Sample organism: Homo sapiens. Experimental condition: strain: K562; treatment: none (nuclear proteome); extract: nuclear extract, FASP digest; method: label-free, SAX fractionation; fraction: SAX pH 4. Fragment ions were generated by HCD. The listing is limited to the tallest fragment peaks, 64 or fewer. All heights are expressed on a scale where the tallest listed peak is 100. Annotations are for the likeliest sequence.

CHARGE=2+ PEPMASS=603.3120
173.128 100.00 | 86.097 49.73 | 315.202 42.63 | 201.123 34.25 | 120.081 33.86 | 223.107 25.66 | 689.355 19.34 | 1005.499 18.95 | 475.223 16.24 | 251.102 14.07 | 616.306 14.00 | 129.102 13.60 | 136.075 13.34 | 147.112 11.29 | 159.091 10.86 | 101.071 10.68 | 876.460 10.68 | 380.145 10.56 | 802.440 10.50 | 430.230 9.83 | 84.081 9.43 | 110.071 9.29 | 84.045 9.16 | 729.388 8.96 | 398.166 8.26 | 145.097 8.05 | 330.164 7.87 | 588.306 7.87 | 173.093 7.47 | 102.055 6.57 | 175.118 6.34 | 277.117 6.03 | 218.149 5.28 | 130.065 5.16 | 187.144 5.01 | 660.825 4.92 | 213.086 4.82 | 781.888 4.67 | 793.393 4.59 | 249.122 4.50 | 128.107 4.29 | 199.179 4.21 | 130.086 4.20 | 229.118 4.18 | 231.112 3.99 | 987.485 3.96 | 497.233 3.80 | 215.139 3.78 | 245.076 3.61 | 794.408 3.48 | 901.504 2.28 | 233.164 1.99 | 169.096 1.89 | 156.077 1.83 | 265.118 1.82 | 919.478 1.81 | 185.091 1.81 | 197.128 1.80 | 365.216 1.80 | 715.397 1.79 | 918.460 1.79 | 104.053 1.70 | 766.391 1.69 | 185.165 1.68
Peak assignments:
  147.11 y1
  218.15 y2
  315.20 y3
  430.23 y4
  616.31 y5
  729.39 y6
  876.46 y7
  1005.50 y8
  201.12 b2
  330.16 b3
  129.10 y1-H2O
  130.09 y1-NH3
  987.49 y8-H2O
  173.13 a2
  169.10 internal-PA
  185.09 internal-DP-CO
  213.09 internal-DP
  229.12 internal-VE
  249.12 internal-EF-CO
  277.12 internal-EF
  84.05 imm(E-H2O)
  84.08 imm(K-NH3)
  86.10 imm(L/I)
  102.06 imm(E)
  120.08 imm(F)
  159.09 imm(W)
Best match: TVEFLWDPAK [99%]
Modified residues: none
Formula: C58H84N12O16
Calculated mass: 1204.6128 Da
Backbone bonds with an ion: 8 of 9
Precursor neutral mass: 1204.609 Da
Residues whose order the peaks leave open: T1-V2